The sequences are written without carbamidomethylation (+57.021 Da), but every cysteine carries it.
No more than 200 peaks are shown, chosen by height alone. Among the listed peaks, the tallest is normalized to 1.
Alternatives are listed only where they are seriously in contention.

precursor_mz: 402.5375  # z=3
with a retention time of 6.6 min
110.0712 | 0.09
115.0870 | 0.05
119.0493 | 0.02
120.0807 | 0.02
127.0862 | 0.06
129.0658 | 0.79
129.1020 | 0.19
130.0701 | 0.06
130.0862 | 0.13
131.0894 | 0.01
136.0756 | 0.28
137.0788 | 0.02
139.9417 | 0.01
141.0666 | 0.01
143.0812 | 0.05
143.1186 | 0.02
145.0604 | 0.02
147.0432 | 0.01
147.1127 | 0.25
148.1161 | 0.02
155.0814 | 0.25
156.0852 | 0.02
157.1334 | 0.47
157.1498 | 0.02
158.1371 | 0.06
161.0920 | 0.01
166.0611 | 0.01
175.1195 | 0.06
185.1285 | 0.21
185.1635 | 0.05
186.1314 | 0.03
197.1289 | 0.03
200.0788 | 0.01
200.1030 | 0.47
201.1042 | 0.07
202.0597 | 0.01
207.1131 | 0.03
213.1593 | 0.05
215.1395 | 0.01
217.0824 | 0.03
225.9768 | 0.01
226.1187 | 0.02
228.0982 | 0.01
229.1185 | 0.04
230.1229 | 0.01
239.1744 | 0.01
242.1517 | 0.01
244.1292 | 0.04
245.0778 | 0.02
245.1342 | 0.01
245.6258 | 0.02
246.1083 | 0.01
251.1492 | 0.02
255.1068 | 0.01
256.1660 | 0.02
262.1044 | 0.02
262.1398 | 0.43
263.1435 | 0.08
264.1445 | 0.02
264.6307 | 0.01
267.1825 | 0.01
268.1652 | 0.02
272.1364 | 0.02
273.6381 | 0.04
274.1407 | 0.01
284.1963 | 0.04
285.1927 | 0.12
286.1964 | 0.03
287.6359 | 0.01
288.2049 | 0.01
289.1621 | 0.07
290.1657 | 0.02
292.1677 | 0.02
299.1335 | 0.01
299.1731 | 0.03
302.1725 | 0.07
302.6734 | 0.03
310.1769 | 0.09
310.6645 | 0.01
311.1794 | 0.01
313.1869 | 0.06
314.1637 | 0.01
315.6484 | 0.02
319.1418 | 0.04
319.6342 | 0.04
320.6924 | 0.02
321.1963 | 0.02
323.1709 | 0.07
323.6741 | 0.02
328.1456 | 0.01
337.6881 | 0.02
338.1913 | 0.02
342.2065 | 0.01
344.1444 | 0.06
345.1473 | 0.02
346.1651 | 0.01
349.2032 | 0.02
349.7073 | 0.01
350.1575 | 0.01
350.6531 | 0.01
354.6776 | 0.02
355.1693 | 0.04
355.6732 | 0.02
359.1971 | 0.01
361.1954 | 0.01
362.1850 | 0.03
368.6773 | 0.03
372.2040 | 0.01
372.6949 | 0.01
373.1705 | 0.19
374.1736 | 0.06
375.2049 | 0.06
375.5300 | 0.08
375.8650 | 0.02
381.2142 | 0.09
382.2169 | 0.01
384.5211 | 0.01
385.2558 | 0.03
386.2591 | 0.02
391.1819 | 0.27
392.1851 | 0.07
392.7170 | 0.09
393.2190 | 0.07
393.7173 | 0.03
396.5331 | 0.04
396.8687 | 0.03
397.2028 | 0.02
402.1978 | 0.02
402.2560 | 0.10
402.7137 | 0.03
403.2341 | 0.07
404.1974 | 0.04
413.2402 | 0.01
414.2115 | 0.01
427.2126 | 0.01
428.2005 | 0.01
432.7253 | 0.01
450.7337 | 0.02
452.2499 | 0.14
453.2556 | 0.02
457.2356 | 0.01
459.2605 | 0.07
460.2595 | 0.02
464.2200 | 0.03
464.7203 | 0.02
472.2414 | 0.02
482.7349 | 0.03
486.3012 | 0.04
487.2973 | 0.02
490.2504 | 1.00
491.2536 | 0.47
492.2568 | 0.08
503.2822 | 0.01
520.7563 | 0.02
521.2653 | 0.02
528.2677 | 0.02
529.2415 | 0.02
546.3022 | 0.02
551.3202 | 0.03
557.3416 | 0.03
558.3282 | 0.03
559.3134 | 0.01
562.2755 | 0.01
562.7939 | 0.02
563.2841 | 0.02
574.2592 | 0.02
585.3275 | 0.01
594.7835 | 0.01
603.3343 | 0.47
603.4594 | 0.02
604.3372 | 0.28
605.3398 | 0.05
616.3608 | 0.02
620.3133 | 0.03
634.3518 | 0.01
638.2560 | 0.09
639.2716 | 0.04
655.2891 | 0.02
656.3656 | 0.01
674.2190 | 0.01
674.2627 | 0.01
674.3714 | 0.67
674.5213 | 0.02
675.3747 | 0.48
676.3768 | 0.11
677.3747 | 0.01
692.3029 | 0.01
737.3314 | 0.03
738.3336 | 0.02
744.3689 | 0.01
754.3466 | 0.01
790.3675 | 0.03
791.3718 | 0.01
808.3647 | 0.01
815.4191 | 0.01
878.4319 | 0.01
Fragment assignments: y1 at 147.1127 | y2 at 310.1769 | y3 at 381.2142 | y4 at 452.2499 | y5 at 551.3202 | y8^2+ at 482.7349 | b2 at 242.1517 | b5 at 655.2891 | b5^2+ at 328.1456 | y1-H2O at 129.1020 | y1-NH3 at 130.0862 | y2-H2O at 292.1677 | y8-CH4SO^2+ at 450.7337 | b3-H2O at 361.1954 | b3-NH3 at 362.1850 | b4-H2O^2+ at 245.6258 | b5-NH3 at 638.2560 | b5-H2O^2+ at 319.1418 | b5-NH3^2+ at 319.6342 | b6-NH3 at 737.3314 | b6-H2O^2+ at 368.6773 | b7-NH3 at 808.3647 | b7-H2O^2+ at 404.1974 | precursor-H2O^3+ at 396.5331 | immonium H at 110.0712 | immonium Y at 136.0756 | y1-NH3 isotope at 131.0894 | immonium Y isotope at 137.0788 | y1 isotope at 148.1161 | y2 isotope at 311.1794 | y3 isotope at 382.2169 | precursor-H2O^3+ isotope at 396.8687 | precursor-H2O^3+ 2nd isotope at 397.2028 | y4 isotope at 453.2556 | b6-NH3 isotope at 738.3336
Likeliest peptide: QIHEM[Oxidation]VAAYK [99%]
PTMs: oxidation on M5
Formula: C53H84N14O16S
Precursor mass error: -0.3 ppm
Intensity explained: 16%
Neutral mass: 1204.591 Da
Residues the ladder does not order: Q1-I2, H3-M5
Likely also present: GAAIVEDK, charge 2, m/z 401.72; its peaks: b2 at 129.0658 | b3 at 200.1030 | y2 at 262.1398 | b4 at 313.1869 | y3 at 391.1819 | y4 at 490.2504 | y5 at 603.3343 | y6 at 674.3714

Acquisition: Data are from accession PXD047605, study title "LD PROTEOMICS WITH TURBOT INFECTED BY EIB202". The specimen is from Scophthalmus maximus. Experimental condition: material: liver lipid droplets; time: 48 hours post-injection; treatment: PBS injection (control). Protease used: trypsin. Which instrument and fragmentation? Q Exactive HF and HCD.